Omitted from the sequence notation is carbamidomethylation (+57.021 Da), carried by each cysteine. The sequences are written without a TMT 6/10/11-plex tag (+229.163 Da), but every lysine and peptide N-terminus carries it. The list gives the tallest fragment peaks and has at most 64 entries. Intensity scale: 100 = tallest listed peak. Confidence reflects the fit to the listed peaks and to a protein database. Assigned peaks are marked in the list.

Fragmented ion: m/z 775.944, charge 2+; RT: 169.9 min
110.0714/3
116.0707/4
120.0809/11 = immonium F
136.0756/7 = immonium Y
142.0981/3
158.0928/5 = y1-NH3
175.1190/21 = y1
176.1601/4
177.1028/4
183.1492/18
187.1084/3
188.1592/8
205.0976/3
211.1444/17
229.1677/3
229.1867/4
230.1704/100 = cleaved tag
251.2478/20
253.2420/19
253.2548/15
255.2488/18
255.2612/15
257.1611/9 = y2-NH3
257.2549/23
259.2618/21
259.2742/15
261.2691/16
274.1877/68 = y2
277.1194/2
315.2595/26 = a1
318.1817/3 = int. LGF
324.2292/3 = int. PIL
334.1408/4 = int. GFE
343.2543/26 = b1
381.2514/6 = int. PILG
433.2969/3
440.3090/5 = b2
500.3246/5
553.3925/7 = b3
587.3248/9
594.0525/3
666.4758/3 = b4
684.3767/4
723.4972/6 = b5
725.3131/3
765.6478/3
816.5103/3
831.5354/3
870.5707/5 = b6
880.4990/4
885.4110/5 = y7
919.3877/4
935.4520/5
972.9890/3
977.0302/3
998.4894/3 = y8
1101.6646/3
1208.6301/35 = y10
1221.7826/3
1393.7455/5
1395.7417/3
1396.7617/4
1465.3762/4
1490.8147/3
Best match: LPILGFEYDVR
Certainty: 99%
Alternatives: nothing close
Modifications: only the fixed ones; Calculated monoisotopic mass: 1549.8707 Da; Share of listed intensity explained: 53%; Backbone bonds with an ion: 8 of 10; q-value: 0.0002; Source protein: FYVE-type domain-containing protein (MGAL_10B092344, A0A8B6BXM3); Protein positions: 757-767; Organism: Mytilus galloprovincialis; Observed mass: 1549.873 Da

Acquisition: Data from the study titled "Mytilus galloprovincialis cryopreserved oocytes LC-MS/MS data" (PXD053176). The sample under study is from Mytilus galloprovincialis. Experimental condition: material: oocytes; multiplexed conditions: seawater control, DMSO 1.5 M, ethylene glycol 1.5 M, each cryoprotectant with flash freezing or monitored slow freezing; fraction: 6. Enzyme: trypsin. Data were collected on LTQ Orbitrap Elite.